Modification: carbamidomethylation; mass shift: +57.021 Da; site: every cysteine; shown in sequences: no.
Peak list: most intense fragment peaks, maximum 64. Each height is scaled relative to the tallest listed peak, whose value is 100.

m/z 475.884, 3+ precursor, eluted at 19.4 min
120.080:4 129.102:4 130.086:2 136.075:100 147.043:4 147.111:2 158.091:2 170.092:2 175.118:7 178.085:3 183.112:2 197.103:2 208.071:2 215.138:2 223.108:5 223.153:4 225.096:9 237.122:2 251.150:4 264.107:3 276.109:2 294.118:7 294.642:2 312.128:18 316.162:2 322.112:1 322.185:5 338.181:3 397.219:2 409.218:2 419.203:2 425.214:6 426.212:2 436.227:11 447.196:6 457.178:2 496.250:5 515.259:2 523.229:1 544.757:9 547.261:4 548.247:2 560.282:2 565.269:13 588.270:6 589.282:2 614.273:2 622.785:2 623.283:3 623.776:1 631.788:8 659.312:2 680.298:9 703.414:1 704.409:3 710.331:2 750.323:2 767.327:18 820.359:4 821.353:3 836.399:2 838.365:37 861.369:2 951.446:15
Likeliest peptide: YSSHIASDENFR
Confidence: 0.99
Modified residues: none
Elemental formula: C61H88N18O22
Monoisotopic mass: 1424.6321 Da
Share of listed intensity explained: 83%
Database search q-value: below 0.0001
Protein's organism: Caenorhabditis elegans
Order not fixed by the main ion series: none
Labelled peaks:
imm. F 120.080
imm. Y 136.075
y1-NH3+ 158.091
y1+ 175.118
internal SH-CO 197.103
a2+ 223.108
internal HI-CO 223.153
internal SH 225.096
internal HI 251.150
internal SSH-H2O 294.118
b5++ 294.642
internal SSH 312.128
y2+ 322.185
internal SHI 338.181
internal SHIA 409.218
y3-NH3+ 419.203
internal SSHI 425.214
y3+ 436.227
b4-H2O+ 457.178
y9++ 544.757
y4-H2O+ 547.261
y4-NH3+ 548.247
a5+ 560.282
y4+ 565.269
b5+ 588.270
y11-H2O++ 622.785
y11-H2O++ isotope 623.283
y11++ 631.788
b6+ 659.312
y5+ 680.298
y6+ 767.327
y7-H2O+ 820.359
y7+ 838.365
b8+ 861.369
y8+ 951.446

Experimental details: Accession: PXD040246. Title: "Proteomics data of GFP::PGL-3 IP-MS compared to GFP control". Sample from Caenorhabditis elegans. Sample conditions: material: embryos; treatment: heat stress (26 °C); extract: GFP-Trap immunoprecipitation. Digestion protease: trypsin. Note that the data were acquired on Orbitrap Exploris 480 with HCD fragmentation.